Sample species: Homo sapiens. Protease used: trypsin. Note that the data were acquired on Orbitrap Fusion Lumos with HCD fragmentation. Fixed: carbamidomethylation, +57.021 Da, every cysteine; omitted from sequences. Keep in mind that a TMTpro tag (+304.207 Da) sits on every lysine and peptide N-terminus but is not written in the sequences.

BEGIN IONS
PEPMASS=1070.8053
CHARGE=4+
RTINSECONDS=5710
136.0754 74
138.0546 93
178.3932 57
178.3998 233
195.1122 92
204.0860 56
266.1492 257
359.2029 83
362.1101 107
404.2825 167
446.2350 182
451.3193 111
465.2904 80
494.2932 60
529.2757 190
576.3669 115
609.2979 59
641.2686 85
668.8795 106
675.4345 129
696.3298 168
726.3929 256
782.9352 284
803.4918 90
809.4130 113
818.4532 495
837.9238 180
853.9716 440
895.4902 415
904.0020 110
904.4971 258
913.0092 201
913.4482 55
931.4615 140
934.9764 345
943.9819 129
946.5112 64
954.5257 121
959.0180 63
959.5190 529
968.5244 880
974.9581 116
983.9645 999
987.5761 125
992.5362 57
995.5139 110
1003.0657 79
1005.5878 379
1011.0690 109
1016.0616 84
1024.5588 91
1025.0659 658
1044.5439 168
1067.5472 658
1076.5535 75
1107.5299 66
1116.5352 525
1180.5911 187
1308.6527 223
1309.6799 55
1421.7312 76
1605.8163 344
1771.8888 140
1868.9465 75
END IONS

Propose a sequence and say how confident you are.
- TAVVQTTPPHDLAATQIPPAPPS[+79.9663]PSIQGQSVLSYSPSR: 98%

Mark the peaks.
ion	m/z
imm. Y	136.0754
int PP	195.1122
int PPA	266.1492
y3	359.2029
int PPS[+79.9663]	362.1101
y4	446.2350
b3	576.3669
y5	609.2979
b10^2	668.8795
b4	675.4345
y6	696.3298
b11^2	726.3929
b12^2	782.9352
b5	803.4918
y7	809.4130
b13^2	818.4532
y16-H3PO4^2	837.9238
b14^2	853.9716
b15-H2O^2	895.4902
b15^2	904.4971
y18-H3PO4^2	934.9764
b16-H2O^2	959.5190
b16^2	968.5244
y18-H2O^2	974.9581
y18^2	983.9645
b7-H2O	987.5761
y9	995.5139
b7	1005.5878
b17-H2O^2	1016.0616
b17^2	1025.0659
y21-H3PO4^2	1067.5472
y21-H2O^2	1107.5299
y21^2	1116.5352
y11	1180.5911
y12	1308.6527
y26-H3PO4^2	1309.6799
y13	1421.7312
y15	1605.8163
y17-H3PO4	1771.8888
y18-H3PO4	1868.9465

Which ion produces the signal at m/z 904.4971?
It is b15^2 at m/z 904.4971: the first 15 residues (TAVVQTTPPHDLAAT), charge 2+.

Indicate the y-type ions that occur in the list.
y3, y4, y5, y6, y7, y9, y11, y12, y13, y15, y18 and y21.

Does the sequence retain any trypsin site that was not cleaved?
No missed cleavages.

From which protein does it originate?
Transmembrane protein 209 (TMEM209, Q96SK2), residues 109 to 146.